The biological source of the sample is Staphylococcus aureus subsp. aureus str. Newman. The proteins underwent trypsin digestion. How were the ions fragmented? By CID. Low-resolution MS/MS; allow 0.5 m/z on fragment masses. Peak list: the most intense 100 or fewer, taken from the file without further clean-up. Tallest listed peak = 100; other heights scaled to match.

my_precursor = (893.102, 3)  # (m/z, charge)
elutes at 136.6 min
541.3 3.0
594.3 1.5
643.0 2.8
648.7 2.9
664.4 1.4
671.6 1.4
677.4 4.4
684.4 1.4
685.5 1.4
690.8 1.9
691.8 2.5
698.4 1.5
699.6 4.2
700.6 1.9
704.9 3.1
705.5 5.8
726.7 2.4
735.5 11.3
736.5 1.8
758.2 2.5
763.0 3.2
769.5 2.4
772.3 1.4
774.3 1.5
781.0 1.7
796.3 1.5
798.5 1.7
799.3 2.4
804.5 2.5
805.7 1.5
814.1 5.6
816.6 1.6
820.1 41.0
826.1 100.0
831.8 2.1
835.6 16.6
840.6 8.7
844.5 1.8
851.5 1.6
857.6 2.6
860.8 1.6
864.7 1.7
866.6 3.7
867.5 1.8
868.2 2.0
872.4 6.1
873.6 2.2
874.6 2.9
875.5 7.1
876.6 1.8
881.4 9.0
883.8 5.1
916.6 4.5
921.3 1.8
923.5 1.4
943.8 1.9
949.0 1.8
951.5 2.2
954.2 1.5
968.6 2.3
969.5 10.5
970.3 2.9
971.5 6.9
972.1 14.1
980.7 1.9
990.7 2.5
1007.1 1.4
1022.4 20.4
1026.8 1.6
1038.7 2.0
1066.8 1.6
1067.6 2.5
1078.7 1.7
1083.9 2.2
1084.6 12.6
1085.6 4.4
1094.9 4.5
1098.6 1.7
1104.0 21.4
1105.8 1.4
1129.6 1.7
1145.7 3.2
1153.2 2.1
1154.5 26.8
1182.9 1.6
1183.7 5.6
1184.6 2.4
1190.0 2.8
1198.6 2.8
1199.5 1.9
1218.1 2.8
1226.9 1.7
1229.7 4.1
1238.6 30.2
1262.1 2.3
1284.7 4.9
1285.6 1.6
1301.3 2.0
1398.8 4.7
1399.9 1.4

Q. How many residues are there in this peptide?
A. Peptide length = 24 residues.

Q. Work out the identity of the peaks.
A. 769.5 y7, 916.6 y8, 705.5 y12²⁺, 763.0 y13²⁺, 972.1 y17²⁺, 1022.4 y18²⁺, 1104.0 y19²⁺, 1154.5 y20²⁺, 1238.6 y22²⁺, 826.1 y22³⁺, 735.5 b7, 1038.7 b10, 881.4 b16²⁺, 990.7 b18²⁺, 1262.1 b23²⁺, 820.1 y14²⁺ or y22-H2O³⁺, 736.5 b7 isotope

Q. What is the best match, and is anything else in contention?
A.
1) SNPATYTGVFDDIR[+10.0083]DVFAQTNEAK[+8.0142] (confidence 0.99)

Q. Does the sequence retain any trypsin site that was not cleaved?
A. No missed sites.

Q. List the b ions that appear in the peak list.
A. b7, b10, b16, b18 and b23.

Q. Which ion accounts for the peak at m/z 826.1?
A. Ion y22³⁺ is the peak at m/z 826.1: the last 22 residues (PATYTGVFDDIRDVFAQTNEAK), charge 3+.

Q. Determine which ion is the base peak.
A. The peak at m/z 826.1 belongs to y22³⁺, i.e. the last 22 residues (PATYTGVFDDIRDVFAQTNEAK), charge 3+.